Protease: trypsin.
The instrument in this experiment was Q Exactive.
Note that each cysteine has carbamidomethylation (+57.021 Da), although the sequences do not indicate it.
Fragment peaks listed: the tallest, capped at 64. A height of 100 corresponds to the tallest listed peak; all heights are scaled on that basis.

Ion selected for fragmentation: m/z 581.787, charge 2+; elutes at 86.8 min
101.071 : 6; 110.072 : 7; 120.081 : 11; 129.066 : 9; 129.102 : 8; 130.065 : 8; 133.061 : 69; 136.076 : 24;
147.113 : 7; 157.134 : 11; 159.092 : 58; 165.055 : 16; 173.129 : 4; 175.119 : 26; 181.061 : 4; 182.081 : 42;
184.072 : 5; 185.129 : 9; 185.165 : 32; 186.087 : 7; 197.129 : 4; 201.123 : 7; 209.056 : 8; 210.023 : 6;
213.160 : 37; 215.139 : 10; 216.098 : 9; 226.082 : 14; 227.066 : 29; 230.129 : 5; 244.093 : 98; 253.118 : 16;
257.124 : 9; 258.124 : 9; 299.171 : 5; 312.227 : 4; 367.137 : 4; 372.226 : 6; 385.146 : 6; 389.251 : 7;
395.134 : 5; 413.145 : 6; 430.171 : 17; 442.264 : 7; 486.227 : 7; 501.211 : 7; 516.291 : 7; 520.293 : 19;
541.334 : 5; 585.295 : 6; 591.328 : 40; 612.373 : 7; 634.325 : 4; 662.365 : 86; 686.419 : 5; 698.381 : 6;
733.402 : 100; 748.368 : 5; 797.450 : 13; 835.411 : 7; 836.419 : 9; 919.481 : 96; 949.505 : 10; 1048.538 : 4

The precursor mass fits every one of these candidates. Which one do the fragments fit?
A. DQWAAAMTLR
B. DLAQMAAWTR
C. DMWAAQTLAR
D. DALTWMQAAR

Answer: A (DQWAAAMTLR). The counts of b and y ions that match are 10 for A, 1 for B, 1 for C and 1 for D.

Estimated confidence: almost certain
Fragment ions: 175.119: y1, 389.251: y3, 520.293: y4, 591.328: y5, 662.365: y6, 733.402: y7, 919.481: y8, 244.093: b2, 430.171: b3, 501.211: b4, 372.226: y3-NH3, 226.082: b2-H2O, 227.066: b2-NH3, 413.145: b3-NH3, 216.098: a2, 197.129: int(TL-H2O), 215.139: int(TL), 230.129: int(WA-CO), 258.124: int(WA), 101.071: imm Q, 159.092: imm W